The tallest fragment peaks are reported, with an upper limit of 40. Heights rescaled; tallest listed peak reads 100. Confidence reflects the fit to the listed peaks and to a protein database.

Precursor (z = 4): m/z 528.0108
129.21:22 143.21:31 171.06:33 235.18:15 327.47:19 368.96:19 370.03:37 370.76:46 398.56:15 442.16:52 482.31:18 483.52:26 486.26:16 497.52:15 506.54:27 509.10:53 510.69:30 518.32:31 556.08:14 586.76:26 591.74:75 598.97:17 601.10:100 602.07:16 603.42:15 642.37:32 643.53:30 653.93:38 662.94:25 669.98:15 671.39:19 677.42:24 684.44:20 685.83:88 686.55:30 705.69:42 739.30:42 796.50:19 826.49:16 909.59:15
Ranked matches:
1) RAVMC(cam)LREPSLGPC(cam)FGMK 99%
Modifications: carbamidomethylation on C5 and carbamidomethylation on C14
Monoisotopic mass: 2108.0152 Da
Precursor mass error: -0.5 ppm
Share of listed intensity explained: 35%
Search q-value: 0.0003
Protein's organism: Methylorubrum extorquens
Neutral mass: 2108.014 Da
Order taken from the database: R1-V3, C5-E8, P9-S10, F15-K18
Matched peaks:
129.21 22 a1 or y1-H2O
143.21 31 unknown
171.06 33 unknown
235.18 15 unknown
327.47 19 b3
368.96 19 unknown
370.03 37 unknown
370.76 46 unknown
398.56 15 unknown
442.16 52 unknown
482.31 18 y4
483.52 26 unknown
486.26 16 unknown
497.52 15 unknown
506.54 27 unknown
509.10 53 b8++
510.69 30 unknown
518.32 31 unknown
556.08 14 unknown
586.76 26 unknown
591.74 75 unknown
598.97 17 unknown
601.10 100 b10++
602.07 16 unknown
603.42 15 unknown
642.37 32 y5
643.53 30 unknown
653.93 38 unknown
662.94 25 unknown
669.98 15 unknown
671.39 19 unknown
677.42 24 unknown
684.44 20 unknown
685.83 88 b12++
686.55 30 unknown
705.69 42 unknown
739.30 42 y6
796.50 19 y7
826.49 16 y14++
909.59 15 y8

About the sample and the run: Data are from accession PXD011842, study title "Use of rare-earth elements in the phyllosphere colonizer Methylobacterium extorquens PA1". In terms of species, the sample is from Methylorubrum extorquens PA1. Sample details: strain: PA1; material: bacterial cells. The peptides come from proteins digested with trypsin. Note that the data were acquired on Orbitrap Fusion with HCD fragmentation. Fragment m/z values are accurate only to about 0.5.